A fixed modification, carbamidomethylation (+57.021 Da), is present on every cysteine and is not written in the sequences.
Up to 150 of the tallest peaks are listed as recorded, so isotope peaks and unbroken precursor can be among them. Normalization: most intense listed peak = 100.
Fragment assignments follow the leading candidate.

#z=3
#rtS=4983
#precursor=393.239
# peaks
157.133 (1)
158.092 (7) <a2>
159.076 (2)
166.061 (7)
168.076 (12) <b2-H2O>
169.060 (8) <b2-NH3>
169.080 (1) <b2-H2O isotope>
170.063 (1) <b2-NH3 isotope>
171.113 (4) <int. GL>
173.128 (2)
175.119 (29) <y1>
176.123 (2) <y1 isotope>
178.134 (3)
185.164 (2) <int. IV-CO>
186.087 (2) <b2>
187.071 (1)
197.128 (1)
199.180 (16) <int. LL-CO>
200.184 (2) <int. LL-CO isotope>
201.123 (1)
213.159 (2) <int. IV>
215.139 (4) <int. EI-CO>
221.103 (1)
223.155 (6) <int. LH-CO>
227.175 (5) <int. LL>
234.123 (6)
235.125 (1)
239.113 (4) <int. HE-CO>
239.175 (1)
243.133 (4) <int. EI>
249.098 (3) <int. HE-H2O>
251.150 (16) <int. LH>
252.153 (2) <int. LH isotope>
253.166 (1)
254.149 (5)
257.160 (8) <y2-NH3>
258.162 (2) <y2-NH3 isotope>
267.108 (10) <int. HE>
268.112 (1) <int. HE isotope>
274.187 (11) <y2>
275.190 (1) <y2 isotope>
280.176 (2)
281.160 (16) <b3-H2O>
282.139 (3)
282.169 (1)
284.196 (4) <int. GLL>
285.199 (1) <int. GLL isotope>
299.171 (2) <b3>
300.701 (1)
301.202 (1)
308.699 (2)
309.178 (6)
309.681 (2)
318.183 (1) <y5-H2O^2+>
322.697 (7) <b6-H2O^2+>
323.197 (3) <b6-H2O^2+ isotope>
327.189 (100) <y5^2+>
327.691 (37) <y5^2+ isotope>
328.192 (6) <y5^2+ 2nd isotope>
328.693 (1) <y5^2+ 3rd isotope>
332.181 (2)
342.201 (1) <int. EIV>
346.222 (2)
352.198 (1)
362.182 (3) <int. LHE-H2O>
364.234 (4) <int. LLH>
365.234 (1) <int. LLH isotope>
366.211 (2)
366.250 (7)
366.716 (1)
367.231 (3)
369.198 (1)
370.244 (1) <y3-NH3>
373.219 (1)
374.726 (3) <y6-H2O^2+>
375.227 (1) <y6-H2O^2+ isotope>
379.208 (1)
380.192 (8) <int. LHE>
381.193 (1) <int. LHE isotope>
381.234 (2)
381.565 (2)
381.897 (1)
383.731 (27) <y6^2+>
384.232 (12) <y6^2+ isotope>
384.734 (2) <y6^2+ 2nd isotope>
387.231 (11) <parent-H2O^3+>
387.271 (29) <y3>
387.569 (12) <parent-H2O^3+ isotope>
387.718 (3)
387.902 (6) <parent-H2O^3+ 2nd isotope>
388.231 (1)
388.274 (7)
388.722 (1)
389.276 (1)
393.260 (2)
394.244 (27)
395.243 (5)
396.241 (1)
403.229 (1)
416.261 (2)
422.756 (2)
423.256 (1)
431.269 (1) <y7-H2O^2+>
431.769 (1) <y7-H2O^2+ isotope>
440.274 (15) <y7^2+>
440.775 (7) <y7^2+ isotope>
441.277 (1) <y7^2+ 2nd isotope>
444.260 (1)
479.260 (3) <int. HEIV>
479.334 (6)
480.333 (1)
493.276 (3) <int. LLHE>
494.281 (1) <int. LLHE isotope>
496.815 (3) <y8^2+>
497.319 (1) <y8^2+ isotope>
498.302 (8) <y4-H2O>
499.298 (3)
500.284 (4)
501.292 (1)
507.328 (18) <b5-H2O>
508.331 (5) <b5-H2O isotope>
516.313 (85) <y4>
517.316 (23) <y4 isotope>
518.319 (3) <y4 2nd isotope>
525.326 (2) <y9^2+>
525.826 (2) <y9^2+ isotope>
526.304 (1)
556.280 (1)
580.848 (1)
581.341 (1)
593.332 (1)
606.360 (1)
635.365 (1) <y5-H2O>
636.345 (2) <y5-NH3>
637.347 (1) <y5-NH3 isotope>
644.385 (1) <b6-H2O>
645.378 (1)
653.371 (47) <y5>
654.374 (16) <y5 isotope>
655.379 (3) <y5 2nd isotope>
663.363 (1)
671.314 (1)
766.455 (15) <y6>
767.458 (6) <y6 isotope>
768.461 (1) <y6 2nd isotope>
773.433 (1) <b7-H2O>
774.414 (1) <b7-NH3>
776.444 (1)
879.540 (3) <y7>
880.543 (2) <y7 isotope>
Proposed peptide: QGLLLHEIVR [confident, 99%]
Elemental formula: C53H92N16O14
Bonds covered: 9 of 9
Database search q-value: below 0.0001
Neutral mass: 1176.695 Da
Residues the ladder does not order: none

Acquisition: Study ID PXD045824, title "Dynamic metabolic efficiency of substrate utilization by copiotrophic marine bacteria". The study covers Alteromonas macleodii and Ruegeria pomeroyi DSS-3. Conditions of this sample: strain: DSS-3; material: cells; medium: acetate. The enzyme used for digestion was trypsin. Instrument | Orbitrap Fusion.